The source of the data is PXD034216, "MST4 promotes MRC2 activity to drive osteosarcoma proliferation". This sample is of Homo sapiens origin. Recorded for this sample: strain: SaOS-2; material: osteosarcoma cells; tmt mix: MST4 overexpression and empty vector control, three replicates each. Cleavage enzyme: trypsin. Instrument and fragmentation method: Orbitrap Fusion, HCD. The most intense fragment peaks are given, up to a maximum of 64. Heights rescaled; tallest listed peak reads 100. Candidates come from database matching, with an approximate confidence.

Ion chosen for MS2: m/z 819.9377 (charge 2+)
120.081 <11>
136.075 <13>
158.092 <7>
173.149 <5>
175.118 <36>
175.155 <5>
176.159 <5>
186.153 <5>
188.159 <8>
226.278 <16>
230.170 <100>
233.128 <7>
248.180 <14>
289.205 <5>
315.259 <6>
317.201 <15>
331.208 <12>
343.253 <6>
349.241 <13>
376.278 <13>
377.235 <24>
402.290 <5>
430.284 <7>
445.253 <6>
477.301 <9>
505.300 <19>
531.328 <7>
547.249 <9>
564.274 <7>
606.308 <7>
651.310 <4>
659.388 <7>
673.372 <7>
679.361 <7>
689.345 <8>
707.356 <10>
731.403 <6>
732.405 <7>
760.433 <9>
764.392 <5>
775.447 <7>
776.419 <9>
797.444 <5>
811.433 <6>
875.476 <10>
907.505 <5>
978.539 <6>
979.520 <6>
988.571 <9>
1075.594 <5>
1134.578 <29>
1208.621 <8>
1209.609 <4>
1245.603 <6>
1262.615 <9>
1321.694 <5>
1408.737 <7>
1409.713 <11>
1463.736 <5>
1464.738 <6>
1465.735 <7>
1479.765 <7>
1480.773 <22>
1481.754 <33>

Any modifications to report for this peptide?
Yes, as follows: a TMT 6/10/11-plex tag on the N-terminus.

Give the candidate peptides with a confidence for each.
[+229.1629]-FQPSSVLSPYER (firm, 99%)

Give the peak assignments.
120.081 (imm F) | 136.075 (imm Y) | 158.092 (y1-NH3) | 175.118 (y1) | 230.170 (tag ion) | 349.241 (a1) | 377.235 (b1) | 477.301 (a2) | 505.300 (b2) | 547.249 (y4-NH3) | 564.274 (y4) | 651.310 (y5) | 764.392 (y6) | 776.419 (b5) | 811.433 (parent-NH3^2) | 875.476 (b6) | 988.571 (b7) | 1075.594 (b8) | 1134.578 (y10) | 1245.603 (y11-NH3) | 1262.615 (y11) | 1464.738 (b11) | 1465.735 (b11 M+1)